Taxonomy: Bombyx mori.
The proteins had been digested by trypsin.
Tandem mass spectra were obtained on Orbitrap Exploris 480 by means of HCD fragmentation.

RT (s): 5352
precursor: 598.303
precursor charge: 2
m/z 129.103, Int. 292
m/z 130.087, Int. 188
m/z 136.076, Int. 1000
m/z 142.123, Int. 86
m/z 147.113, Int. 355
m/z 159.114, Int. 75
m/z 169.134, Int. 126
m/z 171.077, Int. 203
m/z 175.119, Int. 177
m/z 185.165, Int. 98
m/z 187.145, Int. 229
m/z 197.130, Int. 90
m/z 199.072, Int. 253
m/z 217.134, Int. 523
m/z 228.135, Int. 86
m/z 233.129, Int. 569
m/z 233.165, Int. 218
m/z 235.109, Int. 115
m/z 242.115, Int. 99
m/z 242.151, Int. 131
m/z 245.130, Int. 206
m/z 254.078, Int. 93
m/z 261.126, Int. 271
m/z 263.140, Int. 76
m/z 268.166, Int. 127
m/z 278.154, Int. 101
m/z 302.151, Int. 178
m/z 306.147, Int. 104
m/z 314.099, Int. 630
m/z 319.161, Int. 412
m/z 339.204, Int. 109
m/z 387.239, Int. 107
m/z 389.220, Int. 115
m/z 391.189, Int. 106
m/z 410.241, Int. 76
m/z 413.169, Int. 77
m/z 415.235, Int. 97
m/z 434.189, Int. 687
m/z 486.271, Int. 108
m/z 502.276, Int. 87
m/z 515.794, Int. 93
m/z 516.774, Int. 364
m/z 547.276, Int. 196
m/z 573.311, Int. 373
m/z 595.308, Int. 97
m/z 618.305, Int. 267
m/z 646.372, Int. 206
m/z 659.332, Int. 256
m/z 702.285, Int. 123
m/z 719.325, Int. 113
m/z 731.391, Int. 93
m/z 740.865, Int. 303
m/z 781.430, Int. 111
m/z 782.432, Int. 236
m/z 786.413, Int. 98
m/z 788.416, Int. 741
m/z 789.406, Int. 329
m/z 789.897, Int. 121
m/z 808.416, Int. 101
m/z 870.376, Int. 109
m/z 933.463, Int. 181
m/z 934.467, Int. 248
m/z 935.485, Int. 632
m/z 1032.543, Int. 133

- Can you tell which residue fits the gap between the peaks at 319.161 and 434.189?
  A residue mass of 115.027, that of asparagine (N) with deamidation, matches the observed gap of 115.028.

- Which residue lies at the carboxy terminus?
  The residue is lysine (K).

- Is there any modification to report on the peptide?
  Yes, the following: deamidation on N8.

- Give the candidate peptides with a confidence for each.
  {"YPFGLAIN(deam)GDK": "99%"}

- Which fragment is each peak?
  y1-H2O (129.103), y1-NH3 (130.087), imm(Y) (136.076), y1 (147.113), PF-CO internal (217.134), a2 (233.129), GLA internal (242.151), PF internal (245.130), b2 (261.126), PFG internal (302.151), y3 (319.161), FGLA internal (389.220), PFGL internal (415.235), y4 (434.189), PFGLA internal (486.271), y10^2 (516.774), y5 (547.276), y6 (618.305), y7 (731.391), y8 (788.416), b9 (934.467), y9 (935.485), y10 (1032.543)

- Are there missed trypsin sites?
  It has none.

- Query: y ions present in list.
  y1, y3, y4, y5, y6, y7, y8, y9 and y10.

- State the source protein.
  Nidogen (100286769, A0A8R2G7Q2), residues 1207 to 1217; the same sequence is also encoded elsewhere (other genes: 1).